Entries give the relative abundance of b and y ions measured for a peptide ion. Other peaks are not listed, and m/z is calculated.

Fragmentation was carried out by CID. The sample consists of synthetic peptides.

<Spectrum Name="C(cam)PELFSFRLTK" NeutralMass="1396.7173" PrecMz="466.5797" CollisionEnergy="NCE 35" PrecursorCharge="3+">
<mz_array>147.113 258.091 332.711 376.227 387.133 449.761 500.217 506.303 519.247 570.824 575.789 619.351 626.313 647.286 664.414 734.318 751.446 898.515</mz_array>
<intensity_array>5 5 5 35 8 97 8 49 5 62 11 100 27 5 5 3 11 3</intensity_array>
<assignment>"y1" "b2" "y5(2+)" "y6(2+)" "b3" "y7(2+)" "b4" "y8(2+)" "b8(2+)" "y9(2+)" "b9(2+)" "y10(2+)" "b10(2+)" "b5" "y5" "b6" "y6" "y7"</assignment>
</Spectrum>

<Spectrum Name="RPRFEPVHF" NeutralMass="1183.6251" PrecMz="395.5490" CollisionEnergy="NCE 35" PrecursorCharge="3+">
<mz_array>166.086 303.145 343.690 441.751 499.266 510.280 514.769</mz_array>
<intensity_array>12 5 10 98 4 100 2</intensity_array>
<assignment>"y1" "y2" "b5(2+)" "b7(2+)" "y4" "b8(2+)" "y8(2+)"</assignment>
</Spectrum>

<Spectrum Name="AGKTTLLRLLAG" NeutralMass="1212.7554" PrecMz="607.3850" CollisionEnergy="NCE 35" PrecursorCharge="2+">
<mz_array>257.161 260.160 321.719 343.216 358.208 373.245 421.266 459.256 477.808 479.308 529.346 534.350 543.356 569.869 572.340 642.430 685.424 755.514 841.525 856.561 954.609 957.609 1067.693</mz_array>
<intensity_array>5 2 2 3 8 2 6 5 10 2 17 100 20 71 23 26 10 13 11 26 7 33 8</intensity_array>
<assignment>"b3" "y3" "y6(2+)" "b7(2+)" "b4" "y4" "b8(2+)" "b5" "b9(2+)" "y9(2+)" "y5" "b10(2+)" "y10(2+)" "b11(2+)" "b6" "y6" "b7" "y7" "b8" "y8" "b9" "y9" "b10"</assignment>
</Spectrum>

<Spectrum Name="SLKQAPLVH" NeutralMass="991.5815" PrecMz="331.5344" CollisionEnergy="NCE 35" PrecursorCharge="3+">
<mz_array>156.077 201.123 229.142 233.145 255.145 264.661 268.663 313.187 368.229 369.729 396.740 419.263 453.282 457.277 465.282 528.314 536.319</mz_array>
<intensity_array>11 10 3 94 12 51 7 15 20 6 47 1 4 12 100 28 2</intensity_array>
<assignment>"y1" "b2" "b4(2+)" "y4(2+)" "y2" "b5(2+)" "y5(2+)" "b6(2+)" "y3" "b7(2+)" "y7(2+)" "b8(2+)" "y8(2+)" "b4" "y4" "b5" "y5"</assignment>
</Spectrum>